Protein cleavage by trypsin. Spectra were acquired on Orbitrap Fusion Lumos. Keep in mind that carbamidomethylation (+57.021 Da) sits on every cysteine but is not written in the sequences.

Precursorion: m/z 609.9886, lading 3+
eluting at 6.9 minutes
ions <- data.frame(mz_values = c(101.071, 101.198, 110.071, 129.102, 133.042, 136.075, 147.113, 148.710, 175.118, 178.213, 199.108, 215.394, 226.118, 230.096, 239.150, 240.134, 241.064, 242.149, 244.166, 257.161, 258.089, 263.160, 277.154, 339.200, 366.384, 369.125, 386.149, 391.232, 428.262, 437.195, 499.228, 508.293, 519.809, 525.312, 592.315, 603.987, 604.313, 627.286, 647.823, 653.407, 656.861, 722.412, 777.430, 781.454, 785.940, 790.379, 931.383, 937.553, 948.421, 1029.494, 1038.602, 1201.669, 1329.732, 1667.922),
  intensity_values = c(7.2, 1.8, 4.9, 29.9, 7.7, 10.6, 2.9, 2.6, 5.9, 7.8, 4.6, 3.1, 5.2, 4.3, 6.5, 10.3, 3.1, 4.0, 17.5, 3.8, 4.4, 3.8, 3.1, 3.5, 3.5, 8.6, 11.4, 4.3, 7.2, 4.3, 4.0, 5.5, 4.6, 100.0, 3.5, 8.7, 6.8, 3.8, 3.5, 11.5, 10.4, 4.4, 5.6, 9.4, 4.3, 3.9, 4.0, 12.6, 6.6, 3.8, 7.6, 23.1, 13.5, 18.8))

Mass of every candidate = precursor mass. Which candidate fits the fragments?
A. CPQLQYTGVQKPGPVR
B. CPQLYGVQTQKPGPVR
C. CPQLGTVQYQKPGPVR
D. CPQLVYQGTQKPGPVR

CPQLQYTGVQKPGPVR, labeled A. b and y ions matched in the spectrum: 19 for A, 13 for B, 13 for C and 13 for D.

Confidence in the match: 99%
Ions assigned:
ion	m/z
Q immonium	101.071
a1	133.042
Y immonium	136.075
y1	175.118
int PQ	226.118
a2	230.096
int QL	242.149
y2-NH3	257.161
b2	258.089
y5^2+	263.160
int PQL	339.200
b3-NH3	369.125
b3	386.149
y7^2+	391.232
y4	428.262
b4	499.228
y5-NH3	508.293
y10^2+	519.809
y5	525.312
p-H2O^3+	603.987
p-NH3^3+	604.313
b5	627.286
y6	653.407
y12-NH3^2+	656.861
y14-NH3^2+	777.430
y7	781.454
y14^2+	785.940
b8-NH3	931.383
y9	937.553
b8	948.421
b9-H2O	1029.494
y10	1038.602
y11	1201.669
y12	1329.732
y15	1667.922